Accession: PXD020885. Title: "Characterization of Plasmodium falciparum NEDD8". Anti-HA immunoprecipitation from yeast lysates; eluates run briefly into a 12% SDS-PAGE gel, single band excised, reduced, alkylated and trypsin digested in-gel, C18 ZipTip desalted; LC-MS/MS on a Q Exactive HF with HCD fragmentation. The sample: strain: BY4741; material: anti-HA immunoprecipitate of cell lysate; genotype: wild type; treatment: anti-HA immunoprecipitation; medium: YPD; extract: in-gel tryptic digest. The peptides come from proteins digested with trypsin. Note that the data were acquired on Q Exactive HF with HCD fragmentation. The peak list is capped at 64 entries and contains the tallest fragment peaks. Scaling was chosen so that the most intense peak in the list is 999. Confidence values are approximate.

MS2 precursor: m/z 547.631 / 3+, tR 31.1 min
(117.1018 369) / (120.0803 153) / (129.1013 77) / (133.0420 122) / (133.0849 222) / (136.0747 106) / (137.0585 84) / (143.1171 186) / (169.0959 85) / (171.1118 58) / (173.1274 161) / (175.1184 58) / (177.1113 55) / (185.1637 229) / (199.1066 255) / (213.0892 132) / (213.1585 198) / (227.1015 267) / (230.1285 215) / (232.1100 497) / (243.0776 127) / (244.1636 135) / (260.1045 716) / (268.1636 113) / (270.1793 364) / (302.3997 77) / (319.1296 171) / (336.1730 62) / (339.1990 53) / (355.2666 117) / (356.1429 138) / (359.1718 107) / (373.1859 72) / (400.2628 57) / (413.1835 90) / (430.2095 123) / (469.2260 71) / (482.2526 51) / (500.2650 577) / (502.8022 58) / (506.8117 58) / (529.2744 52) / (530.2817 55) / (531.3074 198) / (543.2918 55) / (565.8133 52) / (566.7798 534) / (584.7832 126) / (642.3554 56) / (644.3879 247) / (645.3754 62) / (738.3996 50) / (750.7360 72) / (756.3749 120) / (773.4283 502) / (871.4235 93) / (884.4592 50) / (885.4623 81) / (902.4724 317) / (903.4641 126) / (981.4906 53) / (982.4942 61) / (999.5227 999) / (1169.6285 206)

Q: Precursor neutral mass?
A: The m/z less the proton mass (1.00728), all multiplied by 3, is 1639.871 Da.

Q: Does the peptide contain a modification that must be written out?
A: Yes - carbamidomethylation on C2.

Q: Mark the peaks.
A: y1-18 = 129.10, imm. C(cam) = 133.04, internal-LG-28 = 143.12, internal-LG = 171.11, internal-VL-28 = 185.16, internal-PE-28 = 199.11, internal-VL = 213.16, internal-PE = 227.10, a2 = 232.11, y2 = 244.16, b2 = 260.10, internal-GLP = 268.16, internal-VLG = 270.18, internal-PEE = 356.14, b3 = 359.17, internal-C[+57.0215]VL = 373.19, y3 = 400.26, internal-C[+57.0215]VLG = 430.21, internal-LPEE = 469.23, y8(2+) = 500.27, b5 = 529.27, y4 = 531.31, b6 = 642.36, y5 = 644.39, y6 = 773.43, y7-18 = 884.46, y7 = 902.47, y8-17 = 982.49, y8 = 999.52, y10 = 1169.63

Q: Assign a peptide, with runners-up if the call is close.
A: VC[+57.0215]VLGLPEELMRPK 99%

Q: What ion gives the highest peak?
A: The peak at m/z 999.5227 is assigned to y8, which represents the last 8 residues (PEELMRPK), charge 1+.